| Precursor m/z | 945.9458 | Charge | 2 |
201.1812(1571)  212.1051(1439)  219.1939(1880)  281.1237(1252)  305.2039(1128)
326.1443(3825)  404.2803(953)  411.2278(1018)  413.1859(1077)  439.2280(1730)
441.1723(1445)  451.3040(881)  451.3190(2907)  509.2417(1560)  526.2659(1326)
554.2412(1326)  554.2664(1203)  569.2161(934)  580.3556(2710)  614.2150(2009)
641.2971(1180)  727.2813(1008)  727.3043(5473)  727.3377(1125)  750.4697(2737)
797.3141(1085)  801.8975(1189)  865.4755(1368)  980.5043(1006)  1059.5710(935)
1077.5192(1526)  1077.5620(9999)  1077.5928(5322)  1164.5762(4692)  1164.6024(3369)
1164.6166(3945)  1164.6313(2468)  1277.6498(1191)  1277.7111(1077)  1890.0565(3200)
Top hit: (ac)-MDPNNLSPDDGIEK(itraq8) 0.99
Modifications: acetylation on the N-terminus and an iTRAQ 8-plex tag on K14; Molecular formula: C72[13C]7H127N20[15N]O30S; Calculated monoisotopic mass: 1889.8984 Da; Error: -11.3 ppm; Bond coverage: 7 of 13; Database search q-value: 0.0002; From protein: TPX2 C-terminal domain-containing protein (Ahy_B06g085579, A0A444YV50); Taxon: Arachis hypogaea; Precursor neutral mass: 1889.877 Da; Order not fixed by the main ion series: M1-N5, G11-I12
Identified fragments: 451.3190 (y1 +K(itraq8)); 580.3556 (y2 +E); 750.4697 (y4 +GI); 980.5043 (y6 +DD); 1077.5620 (y7 +P); 1164.6024 (y8 +S); 1277.7111 (y9 +L); 614.2150 (b5); 727.3043 (b6 +L); 1059.5710 (y7-H2O); 797.3141 (b7-NH3); 326.1443 (internal PNN); 439.2280 (internal PNNL); 441.1723 (internal DPNN)

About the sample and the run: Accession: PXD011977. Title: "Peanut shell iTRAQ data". The origin of the sample is Arachis hypogaea. The sample: run type: fraction series; material: shell; extract: high-pH reversed-phase peptide fraction; itraq channels: mixed treatment conditions. Protease: trypsin. The mass spectrometer used for acquisition was TripleTOF 5600.